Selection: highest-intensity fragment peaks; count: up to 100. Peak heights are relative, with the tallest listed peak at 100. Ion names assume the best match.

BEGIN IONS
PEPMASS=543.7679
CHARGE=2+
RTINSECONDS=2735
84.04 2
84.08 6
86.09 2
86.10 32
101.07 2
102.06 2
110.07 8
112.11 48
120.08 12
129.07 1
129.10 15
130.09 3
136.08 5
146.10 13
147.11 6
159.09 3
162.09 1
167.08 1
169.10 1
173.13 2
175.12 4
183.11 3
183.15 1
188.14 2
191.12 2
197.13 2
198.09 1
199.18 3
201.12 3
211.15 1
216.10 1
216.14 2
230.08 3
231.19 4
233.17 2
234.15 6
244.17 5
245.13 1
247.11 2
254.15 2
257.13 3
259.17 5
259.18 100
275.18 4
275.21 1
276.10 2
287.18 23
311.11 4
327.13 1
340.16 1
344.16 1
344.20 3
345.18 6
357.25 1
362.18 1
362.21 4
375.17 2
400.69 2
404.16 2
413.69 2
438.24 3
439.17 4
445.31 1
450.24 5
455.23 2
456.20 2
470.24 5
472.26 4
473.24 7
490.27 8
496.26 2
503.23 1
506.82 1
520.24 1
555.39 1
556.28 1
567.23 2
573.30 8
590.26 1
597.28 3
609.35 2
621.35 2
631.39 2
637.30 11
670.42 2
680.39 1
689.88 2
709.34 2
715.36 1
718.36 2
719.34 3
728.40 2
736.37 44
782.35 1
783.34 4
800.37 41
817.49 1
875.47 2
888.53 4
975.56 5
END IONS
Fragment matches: 259.18 = a2 | 736.37 = y6-CH4SO | 800.37 = y6 | 86.10 = imm L/I | 287.18 = b2 | 129.10 = y1-H2O | 146.10 = a1 | 120.08 = imm F | 637.30 = y5 | 573.30 = y5-CH4SO | 490.27 = y4 | 473.24 = y4-NH3 | 234.15 = y2 | 147.11 = y1 | 84.08 = imm K-NH3 | 345.18 = y3-NH3 | 450.24 = b3 | 136.08 = imm Y | 472.26 = y4-H2O | 439.17 = internal YM[Oxidation]Q | 362.21 = y3 | 783.34 = y6-NH3 | 311.11 = internal YM[Oxidation] | 130.09 = y1-NH3 | 344.20 = y3-H2O | 257.13 = internal QQ | 597.28 = b4 | 567.23 = internal YM[Oxidation]QQ | 84.04 = imm Q-NH3 | 101.07 = imm Q | 404.16 = internal M[Oxidation]QQ | 400.69 = y6++ | 276.10 = internal M[Oxidation]Q | 216.14 = y2-H2O | 344.16 = internal QQS | 782.35 = y6-H2O | 198.09 = internal QS-H2O | 216.10 = internal QS
Suggested sequence: [Delta:H(2)C(2)]-FLYM[Oxidation]QQSK (70%)
Precursor neutral mass: 1085.521 Da

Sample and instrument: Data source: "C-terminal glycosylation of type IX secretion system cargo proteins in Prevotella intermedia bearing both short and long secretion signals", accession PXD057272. organism=Prevotella intermedia ATCC 25611 = DSM 20706. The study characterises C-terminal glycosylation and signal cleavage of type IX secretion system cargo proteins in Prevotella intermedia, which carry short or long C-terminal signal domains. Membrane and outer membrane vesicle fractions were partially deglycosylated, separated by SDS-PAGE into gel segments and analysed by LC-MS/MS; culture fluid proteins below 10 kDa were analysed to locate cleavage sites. The sample was digested using trypsin. Mass spectrometer used: Orbitrap Fusion Lumos.